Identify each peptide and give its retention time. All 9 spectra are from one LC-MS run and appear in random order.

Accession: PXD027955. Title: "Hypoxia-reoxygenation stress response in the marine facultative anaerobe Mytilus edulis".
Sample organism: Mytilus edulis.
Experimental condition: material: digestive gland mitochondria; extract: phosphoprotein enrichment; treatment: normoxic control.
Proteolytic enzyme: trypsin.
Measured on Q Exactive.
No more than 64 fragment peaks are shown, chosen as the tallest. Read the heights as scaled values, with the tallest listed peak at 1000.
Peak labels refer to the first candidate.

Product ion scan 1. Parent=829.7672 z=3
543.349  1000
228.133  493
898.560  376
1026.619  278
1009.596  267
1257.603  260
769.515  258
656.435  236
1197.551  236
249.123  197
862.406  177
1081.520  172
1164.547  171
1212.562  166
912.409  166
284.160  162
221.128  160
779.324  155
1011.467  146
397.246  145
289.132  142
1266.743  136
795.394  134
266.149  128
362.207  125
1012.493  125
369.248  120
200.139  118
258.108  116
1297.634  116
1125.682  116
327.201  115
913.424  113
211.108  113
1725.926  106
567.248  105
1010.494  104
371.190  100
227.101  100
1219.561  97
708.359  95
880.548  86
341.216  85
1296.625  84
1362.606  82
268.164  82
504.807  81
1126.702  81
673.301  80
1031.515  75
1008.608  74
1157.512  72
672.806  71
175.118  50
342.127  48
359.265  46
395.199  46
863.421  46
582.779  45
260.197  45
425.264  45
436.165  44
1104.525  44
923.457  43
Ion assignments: [(200.139, "a2"), (211.108, "b2-NH3"), (227.101, "int PE"), (228.133, "b2"), (258.108, "int QE"), (260.197, "y2"), (266.149, "int PSV-H2O"), (284.160, "int PSV"), (289.132, "int C[Carbamidomethyl]K"), (327.201, "b3"), (342.127, "int PED"), (359.265, "y3"), (371.190, "int QEL"), (397.246, "int LPSV"), (436.165, "int M[Oxidation]C[Carbamidomethyl]K"), (504.807, "y9-H2O++"), (543.349, "y5"), (656.435, "y6"), (672.806, "b12-H2O++"), (673.301, "b12-NH3++"), (769.515, "y7"), (880.548, "y8-H2O"), (898.560, "y8"), (1008.608, "y9-H2O"), (1009.596, "y9-NH3"), (1012.493, "b18-H2O++"), (1026.619, "y9"), (1125.682, "y10"), (1266.743, "y12-NH3"), (1362.606, "b12"), (1725.926, "y16")]
Putative peptide: VQVM[Oxidation]C[Carbamidomethyl]KPEDTSAVQELLPSVIK 99%
Recorded at 101.5 min

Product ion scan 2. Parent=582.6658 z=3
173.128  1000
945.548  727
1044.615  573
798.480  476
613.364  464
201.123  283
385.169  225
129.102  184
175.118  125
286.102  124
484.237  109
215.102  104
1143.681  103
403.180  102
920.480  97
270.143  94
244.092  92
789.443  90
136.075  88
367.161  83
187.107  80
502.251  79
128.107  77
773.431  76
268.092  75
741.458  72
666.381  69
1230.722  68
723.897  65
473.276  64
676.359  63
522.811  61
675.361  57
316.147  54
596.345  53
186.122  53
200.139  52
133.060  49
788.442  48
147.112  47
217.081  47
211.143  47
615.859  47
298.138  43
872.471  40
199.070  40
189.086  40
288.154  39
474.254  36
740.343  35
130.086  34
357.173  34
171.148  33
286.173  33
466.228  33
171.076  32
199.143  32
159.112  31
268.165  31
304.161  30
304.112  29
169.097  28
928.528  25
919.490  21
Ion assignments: [(159.112, "int SV-CO"), (169.097, "int SV-H2O"), (171.076, "int TS-H2O"), (171.148, "int VV-CO"), (173.128, "a2"), (175.118, "y1"), (186.122, "int GK"), (187.107, "int SV"), (189.086, "int TS"), (199.070, "int DT-H2O"), (199.143, "int VV"), (201.123, "b2"), (211.143, "int PL"), (215.102, "int VD"), (217.081, "int DT"), (268.165, "int SVV-H2O"), (270.143, "int TSV-H2O"), (286.102, "int DTS-H2O"), (286.173, "int SVV"), (288.154, "int TSV"), (298.138, "int VDT-H2O"), (304.112, "int DTS"), (304.161, "y2"), (316.147, "int VDT"), (403.180, "int VDTS"), (473.276, "y8++"), (522.811, "y9++"), (613.364, "y5"), (615.859, "y11++"), (666.381, "y12++"), (723.897, "y13++"), (741.458, "y6"), (773.431, "y14++"), (798.480, "y7"), (928.528, "y8-NH3"), (945.548, "y8"), (1044.615, "y9"), (1143.681, "y10"), (1230.722, "y11")]
Putative peptide: TVVDTSVVFGKPLVER 99%
Recorded at 92.7 min

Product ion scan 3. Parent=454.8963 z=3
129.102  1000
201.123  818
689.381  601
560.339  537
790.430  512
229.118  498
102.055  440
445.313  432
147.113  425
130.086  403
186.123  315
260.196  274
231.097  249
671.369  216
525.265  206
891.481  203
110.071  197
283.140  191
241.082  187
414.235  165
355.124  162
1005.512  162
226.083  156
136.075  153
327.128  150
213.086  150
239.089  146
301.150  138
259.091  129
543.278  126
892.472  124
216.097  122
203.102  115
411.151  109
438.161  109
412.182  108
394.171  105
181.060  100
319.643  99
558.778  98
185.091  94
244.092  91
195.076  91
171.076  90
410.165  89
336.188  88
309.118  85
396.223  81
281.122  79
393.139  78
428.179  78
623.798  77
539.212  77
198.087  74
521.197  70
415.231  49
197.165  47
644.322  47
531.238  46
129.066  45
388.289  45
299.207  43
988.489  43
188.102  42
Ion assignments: [(102.055, "imm. E"), (129.102, "y1-H2O"), (130.086, "y1-NH3"), (147.113, "y1"), (185.091, "int TT-H2O"), (186.123, "int GK"), (188.102, "int NT-CO"), (198.087, "int NT-H2O"), (201.123, "a2"), (203.102, "int TT"), (213.086, "int TE-H2O"), (216.097, "int NT"), (226.083, "int EN-H2O"), (229.118, "b2"), (231.097, "int TE"), (241.082, "int EE-H2O"), (244.092, "int EN"), (259.091, "int EE"), (260.196, "y2"), (299.207, "int GKI"), (301.150, "int DGK"), (336.188, "y6-H2O++"), (388.289, "y3"), (414.235, "int DGKI"), (445.313, "y4"), (558.778, "y10-H2O++"), (560.339, "y5"), (623.798, "y11-NH3++"), (671.369, "y6-H2O"), (689.381, "y6"), (790.430, "y7"), (891.481, "y8"), (988.489, "y9-NH3"), (1005.512, "y9")]
Putative peptide: VEENTTEDGKIK 99%
Recorded at 17.3 min

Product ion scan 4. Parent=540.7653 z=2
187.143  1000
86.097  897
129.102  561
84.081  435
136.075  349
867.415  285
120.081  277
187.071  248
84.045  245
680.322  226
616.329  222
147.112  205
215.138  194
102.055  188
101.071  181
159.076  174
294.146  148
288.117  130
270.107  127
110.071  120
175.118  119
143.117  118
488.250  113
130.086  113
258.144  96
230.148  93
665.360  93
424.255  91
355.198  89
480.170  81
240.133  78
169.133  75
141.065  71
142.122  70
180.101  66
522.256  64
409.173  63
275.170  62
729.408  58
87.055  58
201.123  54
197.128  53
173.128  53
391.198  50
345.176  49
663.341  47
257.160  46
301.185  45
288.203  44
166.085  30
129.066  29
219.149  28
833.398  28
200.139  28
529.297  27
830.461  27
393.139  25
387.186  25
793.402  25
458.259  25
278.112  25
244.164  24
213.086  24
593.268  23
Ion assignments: [(84.045, "imm. E-H2O"), (84.081, "imm. K-NH3"), (86.097, "imm. L/I"), (102.055, "imm. E"), (129.102, "y1-H2O"), (130.086, "y1-NH3"), (147.112, "y1"), (159.076, "a2"), (187.071, "b2"), (230.148, "y2-CH4SO"), (270.107, "b3-H2O"), (288.117, "b3"), (294.146, "y2"), (345.176, "y3-CH4SO"), (387.186, "int SALD"), (409.173, "y3"), (458.259, "y4-CH4SO"), (522.256, "y4"), (529.297, "y5-CH4SO"), (616.329, "y6-CH4SO"), (680.322, "y6"), (729.408, "y7-CH4SO"), (793.402, "y7"), (830.461, "y8-CH4SO")]
Putative peptide: GETLSALDM[Oxidation]K 99%
Recorded at 51.6 min

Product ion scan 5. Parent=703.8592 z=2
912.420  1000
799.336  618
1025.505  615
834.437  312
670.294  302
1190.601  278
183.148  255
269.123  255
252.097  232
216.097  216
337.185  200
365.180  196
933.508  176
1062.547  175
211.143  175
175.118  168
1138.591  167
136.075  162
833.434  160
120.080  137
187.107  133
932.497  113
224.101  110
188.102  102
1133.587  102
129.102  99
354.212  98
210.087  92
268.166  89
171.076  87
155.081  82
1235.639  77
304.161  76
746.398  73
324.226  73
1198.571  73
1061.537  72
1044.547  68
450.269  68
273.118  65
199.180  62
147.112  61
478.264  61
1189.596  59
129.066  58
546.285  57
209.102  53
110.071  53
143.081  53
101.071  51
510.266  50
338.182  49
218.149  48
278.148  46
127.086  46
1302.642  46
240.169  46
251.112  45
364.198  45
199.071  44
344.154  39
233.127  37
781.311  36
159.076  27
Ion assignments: [(127.086, "int GP-CO"), (136.075, "imm. Y"), (155.081, "int GP"), (175.118, "y1"), (183.148, "int PL-CO"), (211.143, "int PL"), (251.112, "b3-H2O"), (252.097, "b3-NH3"), (268.166, "int GPL"), (269.123, "b3"), (324.226, "int PLL"), (338.182, "y2"), (364.198, "b4-H2O"), (365.180, "b4-NH3"), (478.264, "b5-NH3"), (510.266, "y4"), (670.294, "y5"), (799.336, "y6"), (912.420, "y7"), (1025.505, "y8"), (1138.591, "y9"), (1235.639, "y10")]
Putative peptide: NGPLLIEC[Carbamidomethyl]ATYR 99%
Recorded at 80.9 min

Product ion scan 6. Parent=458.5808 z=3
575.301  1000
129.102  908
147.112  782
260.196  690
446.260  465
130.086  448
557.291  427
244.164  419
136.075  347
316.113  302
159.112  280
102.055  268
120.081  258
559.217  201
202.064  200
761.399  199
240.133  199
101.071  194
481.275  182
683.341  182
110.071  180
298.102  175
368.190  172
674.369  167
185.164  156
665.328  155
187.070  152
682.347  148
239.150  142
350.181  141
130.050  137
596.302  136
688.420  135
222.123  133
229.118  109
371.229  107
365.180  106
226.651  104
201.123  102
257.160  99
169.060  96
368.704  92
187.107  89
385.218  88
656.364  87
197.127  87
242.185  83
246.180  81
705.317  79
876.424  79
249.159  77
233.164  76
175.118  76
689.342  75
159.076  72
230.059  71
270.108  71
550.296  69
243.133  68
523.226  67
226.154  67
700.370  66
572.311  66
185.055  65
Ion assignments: [(101.071, "a1"), (102.055, "imm. E"), (120.081, "b2-H2O++"), (129.102, "y1-H2O"), (130.086, "y1-NH3"), (147.112, "y1"), (159.076, "int EG-CO"), (159.112, "int SV-CO"), (169.060, "int EG-H2O"), (187.070, "int EG"), (187.107, "int SV"), (201.123, "int LD-CO"), (229.118, "int LD"), (239.150, "b2-H2O"), (240.133, "b2-NH3"), (242.185, "y2-H2O"), (243.133, "int EL"), (257.160, "b2"), (260.196, "y2"), (298.102, "int EGE-H2O"), (316.113, "int EGE"), (368.190, "b3-NH3"), (371.229, "y3-H2O"), (385.218, "b3"), (446.260, "y4"), (481.275, "b4-NH3"), (557.291, "y5-H2O"), (575.301, "y5"), (596.302, "b5-NH3"), (656.364, "y6-H2O"), (674.369, "y6"), (682.347, "b6-H2O"), (761.399, "y7"), (876.424, "y8")]
Putative peptide: QKQLDSVEGELK 99%
Recorded at 51.2 min

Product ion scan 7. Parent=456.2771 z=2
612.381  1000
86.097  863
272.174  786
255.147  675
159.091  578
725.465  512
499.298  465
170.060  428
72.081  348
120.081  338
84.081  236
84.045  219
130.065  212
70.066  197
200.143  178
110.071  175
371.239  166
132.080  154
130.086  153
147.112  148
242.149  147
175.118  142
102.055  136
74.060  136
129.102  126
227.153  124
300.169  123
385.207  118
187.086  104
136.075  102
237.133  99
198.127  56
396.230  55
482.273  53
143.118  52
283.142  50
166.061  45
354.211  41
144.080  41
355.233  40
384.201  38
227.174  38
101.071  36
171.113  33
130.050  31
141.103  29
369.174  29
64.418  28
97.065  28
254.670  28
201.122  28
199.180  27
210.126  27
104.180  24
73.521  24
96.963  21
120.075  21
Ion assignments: [(70.066, "imm. P"), (72.081, "imm. V"), (84.045, "imm. Q-NH3"), (86.097, "imm. L/I"), (101.071, "imm. Q"), (159.091, "imm. W"), (175.118, "y1"), (199.180, "int LI-CO"), (227.174, "int LI"), (242.149, "int IQ"), (255.147, "y2-NH3"), (272.174, "y2"), (300.169, "b2"), (354.211, "y3-NH3"), (355.233, "int LIQ"), (371.239, "y3"), (482.273, "y4-NH3"), (499.298, "y4"), (612.381, "y5"), (725.465, "y6")]
Putative peptide: WLIQVPR 99%
Recorded at 88.1 min

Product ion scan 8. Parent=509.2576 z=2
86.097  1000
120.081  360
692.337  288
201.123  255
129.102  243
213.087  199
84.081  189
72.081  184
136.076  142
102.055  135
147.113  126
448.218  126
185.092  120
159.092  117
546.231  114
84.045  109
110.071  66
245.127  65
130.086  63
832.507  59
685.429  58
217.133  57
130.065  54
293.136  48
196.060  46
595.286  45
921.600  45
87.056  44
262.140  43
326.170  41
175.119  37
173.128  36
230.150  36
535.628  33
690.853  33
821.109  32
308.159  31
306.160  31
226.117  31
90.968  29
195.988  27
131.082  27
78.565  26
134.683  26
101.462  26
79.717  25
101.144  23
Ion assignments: [(84.081, "imm. K-NH3"), (86.097, "imm. L/I"), (120.081, "imm. F"), (129.102, "y1-H2O"), (130.086, "y1-NH3"), (147.113, "y1"), (159.092, "imm. W"), (185.092, "a2"), (213.087, "b2"), (217.133, "int PF-CO"), (245.127, "int PF"), (262.140, "y2"), (308.159, "b3-H2O"), (326.170, "b3"), (448.218, "y3"), (546.231, "int PFWD"), (595.286, "y4"), (692.337, "y5")]
Putative peptide: DPLPFWDK 99%
Recorded at 108.0 min

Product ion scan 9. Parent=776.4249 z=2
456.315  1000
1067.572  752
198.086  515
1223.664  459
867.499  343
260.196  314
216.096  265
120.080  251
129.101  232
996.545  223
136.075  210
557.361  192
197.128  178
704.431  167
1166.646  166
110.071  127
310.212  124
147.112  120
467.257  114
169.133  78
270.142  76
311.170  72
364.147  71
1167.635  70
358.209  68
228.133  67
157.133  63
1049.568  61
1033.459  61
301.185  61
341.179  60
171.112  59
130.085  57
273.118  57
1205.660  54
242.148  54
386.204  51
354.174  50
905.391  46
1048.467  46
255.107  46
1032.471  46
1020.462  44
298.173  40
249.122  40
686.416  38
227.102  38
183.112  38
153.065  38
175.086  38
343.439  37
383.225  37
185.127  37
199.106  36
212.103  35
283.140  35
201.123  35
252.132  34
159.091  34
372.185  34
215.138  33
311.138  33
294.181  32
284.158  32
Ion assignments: [(120.080, "imm. F"), (129.101, "y1-H2O"), (130.085, "y1-NH3"), (136.075, "imm. Y"), (147.112, "y1"), (157.133, "int AL-CO"), (169.133, "int PV-CO"), (171.112, "int LG"), (185.127, "int AL"), (197.128, "int PV"), (198.086, "b3-H2O"), (199.106, "int TP"), (216.096, "b3"), (228.133, "int GVA"), (242.148, "int ALG"), (249.122, "int FT"), (260.196, "y2"), (283.140, "int YF-CO"), (298.173, "int TPV"), (310.212, "int PVL"), (311.138, "int YF"), (311.170, "b4-H2O"), (358.209, "a5"), (364.147, "int AEY"), (386.204, "b5"), (456.315, "y4"), (467.257, "b6-H2O"), (557.361, "y5"), (686.416, "y6-H2O"), (704.431, "y6"), (867.499, "y7"), (996.545, "y8"), (1049.568, "y9-H2O"), (1067.572, "y9"), (1166.646, "y10"), (1205.660, "y11-H2O"), (1223.664, "y11")]
Putative peptide: GSALGVAEYFTPVLK 99%
Recorded at 116.8 min